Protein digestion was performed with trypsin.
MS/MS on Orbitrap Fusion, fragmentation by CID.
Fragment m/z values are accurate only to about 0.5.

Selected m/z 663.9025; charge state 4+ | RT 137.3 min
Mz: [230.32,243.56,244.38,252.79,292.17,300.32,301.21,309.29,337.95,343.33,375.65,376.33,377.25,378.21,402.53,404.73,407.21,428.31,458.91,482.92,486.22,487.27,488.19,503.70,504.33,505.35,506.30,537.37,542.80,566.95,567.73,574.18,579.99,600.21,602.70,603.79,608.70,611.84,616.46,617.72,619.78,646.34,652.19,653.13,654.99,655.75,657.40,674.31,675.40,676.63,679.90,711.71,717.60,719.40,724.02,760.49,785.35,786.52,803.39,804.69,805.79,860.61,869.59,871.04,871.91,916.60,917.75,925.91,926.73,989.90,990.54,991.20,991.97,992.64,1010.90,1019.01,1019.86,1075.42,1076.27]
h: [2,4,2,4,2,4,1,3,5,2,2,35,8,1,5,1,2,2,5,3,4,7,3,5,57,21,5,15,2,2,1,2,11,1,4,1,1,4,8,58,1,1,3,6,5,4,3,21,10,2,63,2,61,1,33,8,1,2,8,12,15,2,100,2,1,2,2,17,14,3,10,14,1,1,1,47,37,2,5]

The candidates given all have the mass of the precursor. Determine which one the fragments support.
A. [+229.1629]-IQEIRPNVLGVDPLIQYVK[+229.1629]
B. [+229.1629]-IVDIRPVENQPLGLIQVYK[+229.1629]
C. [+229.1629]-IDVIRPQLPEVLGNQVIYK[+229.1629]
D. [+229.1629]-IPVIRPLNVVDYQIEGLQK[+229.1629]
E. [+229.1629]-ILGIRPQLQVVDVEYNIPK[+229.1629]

[+229.1629]-IPVIRPLNVVDYQIEGLQK[+229.1629], candidate D. Count the b and y ions that match: 9 for A, 4 for B, 4 for C, 23 for D and 9 for E.

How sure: confident, 99%
Peak labels:
| m/z | ion |
|---|---|
| 376.33 | y1 +K[+229.1629] |
| 504.33 | y2 +Q |
| 252.79 | y2++ |
| 617.72 | y3 +L |
| 309.29 | y3++ |
| 674.31 | y4 +G |
| 337.95 | y4++ |
| 803.39 | y5 +E |
| 458.91 | y6++ +I |
| 343.33 | b1 +[+229.1629]-I |
| 566.95 | b8++ |
| 616.46 | b9++ +V |
| 925.91 | b14++ |
| 990.54 | b15++ +E |
| 1019.01 | b16++ +G |
| 1075.42 | b17++ +L |
| 786.52 | y5-NH3 |
| 377.25 | y1 isotope |
| 505.35 | y2 isotope |
| 675.40 | y4 isotope |